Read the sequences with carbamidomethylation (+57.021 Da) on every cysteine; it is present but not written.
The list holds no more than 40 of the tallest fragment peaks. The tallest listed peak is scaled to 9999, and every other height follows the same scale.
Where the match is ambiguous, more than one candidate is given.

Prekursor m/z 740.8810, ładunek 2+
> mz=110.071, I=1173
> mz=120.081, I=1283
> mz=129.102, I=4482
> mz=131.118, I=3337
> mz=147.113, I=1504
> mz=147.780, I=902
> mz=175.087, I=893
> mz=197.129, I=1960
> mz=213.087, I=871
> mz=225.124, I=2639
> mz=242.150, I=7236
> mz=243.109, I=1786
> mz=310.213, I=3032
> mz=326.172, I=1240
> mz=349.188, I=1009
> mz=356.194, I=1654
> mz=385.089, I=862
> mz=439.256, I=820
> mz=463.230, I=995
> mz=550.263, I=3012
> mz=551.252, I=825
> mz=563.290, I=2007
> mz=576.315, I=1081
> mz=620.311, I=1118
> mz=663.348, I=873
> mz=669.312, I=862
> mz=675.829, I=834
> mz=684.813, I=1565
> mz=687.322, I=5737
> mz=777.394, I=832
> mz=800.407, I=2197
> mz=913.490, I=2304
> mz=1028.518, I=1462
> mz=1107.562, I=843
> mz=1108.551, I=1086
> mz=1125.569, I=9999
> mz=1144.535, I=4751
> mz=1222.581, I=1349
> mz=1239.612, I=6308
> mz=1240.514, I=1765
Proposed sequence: IQNPDLIHSNW[Oxidation]K
Probability: 99%
Alternatives: n/a
Formula: C66H101N19O20
Monoisotopic mass: 1479.7470 Da
Error: +0.3 ppm
Measured neutral mass: 1479.747 Da
Order taken from the database: I1-Q2
Fragment assignments:
imm(H)	110.071
y1-H2O	129.102
y1	147.113
PD internal	213.087
b2-NH3	225.124
b2	242.150
QN internal	243.109
PDL internal	326.172
y2	349.188
b3	356.194
PDLI internal	439.256
y3	463.230
y4	550.263
b5-NH3	551.252
y9²⁺	563.290
PDLIH internal	576.315
y10²⁺	620.311
b6-H2O	663.348
y5-H2O	669.312
y11-NH3²⁺	675.829
y5	687.322
y6	800.407
y7	913.490
y8	1028.518
y9-H2O	1107.562
y9-NH3	1108.551
y9	1125.569
y10-NH3	1222.581
y10	1239.612

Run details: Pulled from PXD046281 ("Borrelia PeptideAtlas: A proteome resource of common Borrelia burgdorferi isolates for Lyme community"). The sample is from Borreliella burgdorferi. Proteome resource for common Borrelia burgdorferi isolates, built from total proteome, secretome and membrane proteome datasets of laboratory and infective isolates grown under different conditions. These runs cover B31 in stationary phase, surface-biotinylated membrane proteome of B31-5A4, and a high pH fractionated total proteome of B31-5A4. Experimental condition: run type: fraction series; strain: B31-5A4; extract: total proteome, high pH reversed-phase fractionation; fraction: fraction 5.